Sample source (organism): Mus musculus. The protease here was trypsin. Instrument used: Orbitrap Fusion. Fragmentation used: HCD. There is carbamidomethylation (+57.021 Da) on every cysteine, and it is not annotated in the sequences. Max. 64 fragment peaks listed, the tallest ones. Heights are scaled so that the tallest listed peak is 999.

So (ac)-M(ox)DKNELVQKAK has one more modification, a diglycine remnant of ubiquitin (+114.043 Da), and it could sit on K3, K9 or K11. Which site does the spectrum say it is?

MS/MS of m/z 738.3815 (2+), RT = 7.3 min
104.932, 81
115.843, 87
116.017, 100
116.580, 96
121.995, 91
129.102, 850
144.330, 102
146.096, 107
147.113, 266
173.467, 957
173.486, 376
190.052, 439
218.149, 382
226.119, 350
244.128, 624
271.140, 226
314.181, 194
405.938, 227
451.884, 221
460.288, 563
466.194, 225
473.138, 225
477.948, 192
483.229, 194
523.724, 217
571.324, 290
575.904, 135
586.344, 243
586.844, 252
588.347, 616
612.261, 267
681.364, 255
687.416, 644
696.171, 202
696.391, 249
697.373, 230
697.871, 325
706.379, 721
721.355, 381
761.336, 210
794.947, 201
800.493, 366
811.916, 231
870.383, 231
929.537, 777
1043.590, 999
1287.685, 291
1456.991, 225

The modification lies on K9, hence (ac)-M(ox)DKNELVQK(gg)AK. Agreement with y1 at 147.113 and y2 at 218.149 is found for K9 but not for K11. y4 at 588.347, y5 at 687.416 and y8 at 1043.590: consistent with K9, not with K3.

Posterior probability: 99%
Annotated peaks:
y1-H2O 129.10
y1 147.11
b1 190.05
y2 218.15
y3 460.29
y4-NH3 571.32
y9++ 586.34
y9++ 13C 586.84
y4 588.35
b5-CH4SO 612.26
y5 687.42
p-CH4SO++ 706.38
y6 800.49
y7 929.54
y8 1043.59